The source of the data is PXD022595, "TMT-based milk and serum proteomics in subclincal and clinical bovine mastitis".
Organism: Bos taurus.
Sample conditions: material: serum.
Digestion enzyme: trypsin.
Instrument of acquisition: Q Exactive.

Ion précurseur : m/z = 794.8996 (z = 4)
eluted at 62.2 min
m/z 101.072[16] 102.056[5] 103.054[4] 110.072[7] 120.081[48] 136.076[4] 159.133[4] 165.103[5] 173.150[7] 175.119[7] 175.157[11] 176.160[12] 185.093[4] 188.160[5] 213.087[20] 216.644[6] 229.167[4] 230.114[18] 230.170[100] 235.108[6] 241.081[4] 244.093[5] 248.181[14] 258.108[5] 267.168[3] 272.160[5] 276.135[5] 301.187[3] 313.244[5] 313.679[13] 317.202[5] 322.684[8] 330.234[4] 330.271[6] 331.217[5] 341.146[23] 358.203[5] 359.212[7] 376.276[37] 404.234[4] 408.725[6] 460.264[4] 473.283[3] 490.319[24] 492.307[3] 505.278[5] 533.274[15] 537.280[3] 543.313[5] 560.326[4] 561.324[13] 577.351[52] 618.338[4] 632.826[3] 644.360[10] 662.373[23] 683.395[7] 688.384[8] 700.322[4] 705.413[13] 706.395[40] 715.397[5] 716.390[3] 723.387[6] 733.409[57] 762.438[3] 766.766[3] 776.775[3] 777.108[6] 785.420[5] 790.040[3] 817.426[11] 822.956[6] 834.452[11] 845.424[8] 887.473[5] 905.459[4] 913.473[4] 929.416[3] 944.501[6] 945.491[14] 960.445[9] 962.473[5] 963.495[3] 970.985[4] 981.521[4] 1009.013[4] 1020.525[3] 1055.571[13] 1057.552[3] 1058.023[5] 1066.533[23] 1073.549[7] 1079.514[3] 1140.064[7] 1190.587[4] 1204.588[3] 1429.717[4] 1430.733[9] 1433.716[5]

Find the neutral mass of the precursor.
Multiplying (m/z − 1.00728) by 4 gives a neutral mass of 3175.569 Da.

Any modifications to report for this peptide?
Yes, it carries a TMT 6/10/11-plex tag on the N-terminus, oxidation on M1, a TMT 6/10/11-plex tag on K11 and a TMT 6/10/11-plex tag on K21.

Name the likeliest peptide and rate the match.
1. [+229.1629]-M[+15.9949]FTTAPDQVDK[+229.1629]ENEDFQESNK[+229.1629] 0.99

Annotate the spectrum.
376.276 y1
490.319 y2
577.351 y3
706.395 y4
834.452 y5
981.521 y6
913.473 y11^2+
970.985 y12^2+
1020.525 y13^2+
1190.587 y16^2+
560.326 y3-NH3
688.384 y4-H2O
817.426 y5-NH3
408.725 y5-H2O^2+
1079.514 y7-NH3
962.473 y12-NH3^2+
561.324 b3-CH4SO
662.373 b4-CH4SO
733.409 b5-CH4SO
945.491 b7-CH4SO
1073.549 b8-CH4SO
341.146 internal PDQ
101.072 imm(Q)
102.056 imm(E)
120.081 imm(F)
230.170 intact tag

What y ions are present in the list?
y1, y2, y3, y4, y5, y6, y11, y12, y13 and y16.